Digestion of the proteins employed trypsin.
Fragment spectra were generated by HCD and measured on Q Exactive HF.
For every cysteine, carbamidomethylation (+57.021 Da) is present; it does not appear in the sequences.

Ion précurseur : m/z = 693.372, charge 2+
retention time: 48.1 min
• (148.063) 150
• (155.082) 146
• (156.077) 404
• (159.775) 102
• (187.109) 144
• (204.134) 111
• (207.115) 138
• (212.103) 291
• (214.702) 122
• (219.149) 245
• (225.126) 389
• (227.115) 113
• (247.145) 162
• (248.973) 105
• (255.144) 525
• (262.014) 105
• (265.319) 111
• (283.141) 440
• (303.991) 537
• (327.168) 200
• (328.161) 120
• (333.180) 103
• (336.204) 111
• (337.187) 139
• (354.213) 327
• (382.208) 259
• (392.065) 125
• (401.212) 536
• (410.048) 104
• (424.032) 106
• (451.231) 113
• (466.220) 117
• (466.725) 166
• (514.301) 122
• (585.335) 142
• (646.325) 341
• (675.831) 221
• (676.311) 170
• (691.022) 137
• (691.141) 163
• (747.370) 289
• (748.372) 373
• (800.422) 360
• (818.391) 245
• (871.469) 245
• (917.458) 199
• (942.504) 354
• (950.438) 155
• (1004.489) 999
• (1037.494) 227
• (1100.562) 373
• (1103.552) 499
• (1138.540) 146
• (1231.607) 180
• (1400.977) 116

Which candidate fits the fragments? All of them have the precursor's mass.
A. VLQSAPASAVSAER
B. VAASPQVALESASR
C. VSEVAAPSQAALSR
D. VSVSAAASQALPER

Choose D, VSVSAAASQALPER.

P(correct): 0.99
Peak identities:
y3 +PER	401.212
y4 +L	514.301
y5 +A	585.335
y7 +SQ	800.422
y8 +A	871.469
y9 +A	942.504
y11 +SA	1100.562
b2 +VS	187.109